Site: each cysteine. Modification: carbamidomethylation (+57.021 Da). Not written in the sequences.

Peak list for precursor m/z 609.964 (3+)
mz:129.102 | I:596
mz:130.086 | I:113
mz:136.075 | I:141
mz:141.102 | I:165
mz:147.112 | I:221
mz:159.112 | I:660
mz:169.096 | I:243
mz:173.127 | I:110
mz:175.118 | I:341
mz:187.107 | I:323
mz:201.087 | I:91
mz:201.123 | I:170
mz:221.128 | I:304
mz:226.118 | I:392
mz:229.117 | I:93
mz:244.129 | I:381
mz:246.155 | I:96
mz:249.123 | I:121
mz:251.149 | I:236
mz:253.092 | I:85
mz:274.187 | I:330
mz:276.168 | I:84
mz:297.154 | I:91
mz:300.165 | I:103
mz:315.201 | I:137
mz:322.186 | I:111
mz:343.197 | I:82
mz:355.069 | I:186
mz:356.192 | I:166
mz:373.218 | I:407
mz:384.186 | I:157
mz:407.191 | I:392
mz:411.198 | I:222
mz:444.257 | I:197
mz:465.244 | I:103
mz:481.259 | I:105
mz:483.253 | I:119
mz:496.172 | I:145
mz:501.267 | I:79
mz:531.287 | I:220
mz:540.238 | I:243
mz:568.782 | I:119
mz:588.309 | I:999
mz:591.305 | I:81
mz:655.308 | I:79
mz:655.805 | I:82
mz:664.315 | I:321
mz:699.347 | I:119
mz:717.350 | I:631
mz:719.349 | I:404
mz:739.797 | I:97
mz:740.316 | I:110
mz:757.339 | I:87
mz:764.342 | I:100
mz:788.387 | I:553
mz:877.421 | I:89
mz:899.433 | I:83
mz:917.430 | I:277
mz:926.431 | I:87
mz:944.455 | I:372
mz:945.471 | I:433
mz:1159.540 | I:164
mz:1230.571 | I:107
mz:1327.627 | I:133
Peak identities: 588.309: y6+; 159.112: a2+; 717.350: y7+; 788.387: y8+; 373.218: y3+; 226.118: b3-H2O+; 244.129: b3+; 175.118: y1+; 187.107: b2+; 664.315: y14++; 917.430: y9+; 169.096: b2-H2O+; 540.238: internal-PAGGQE; 411.198: internal-PAGGQ; 531.287: y5+; 444.257: y4+; 356.192: y3-NH3+; 1159.540: y12+; 315.201: a4+; 1327.627: y14+; 699.347: y7-H2O+; 483.253: b6-H2O+; 1230.571: y13+; 297.154: internal-APAG; 201.087: internal-EA; 276.168: y2+; 343.197: b4+; 655.805: y14-NH3++; 501.267: b6+; 655.308: y14-H2O++
ID: SVGVSAPAGGQEAEGSAPTR
P(correct): 99%
Modified residues: none
Formula: C74H122N24O30
Monoisotopic mass: 1826.8759 Da
Share of listed intensity explained: 56%
Backbone bonds with an ion: 15 of 19
Protein match: Megakaryocyte-associated tyrosine-protein kinase (Matk, P41242)
Precursor neutral mass: 1826.870 Da
Order not shown by the fragments: S1-V2, S5-A6, G9-Q11

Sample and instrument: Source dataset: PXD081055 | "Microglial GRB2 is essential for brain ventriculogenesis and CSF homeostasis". Origin (species): Mus musculus. The study asks how loss of the adaptor protein GRB2 in microglia affects brain development and cerebrospinal fluid homeostasis. Whole brains from control (Grb2 fl/fl) mice and hydrocephalic mice with microglia-specific Grb2 deletion (Cx3cr1-Cre Grb2 fl/fl) were compared by label-free proteomics. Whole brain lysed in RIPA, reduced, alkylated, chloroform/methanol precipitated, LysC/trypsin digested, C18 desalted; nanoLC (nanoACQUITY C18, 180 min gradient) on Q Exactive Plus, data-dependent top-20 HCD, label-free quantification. The sample: material: whole brain; genotype: wild type (Grb2 fl/fl control). Enzymatic digestion was performed using trypsin. Spectra from Q Exactive Plus, fragmentation method HCD.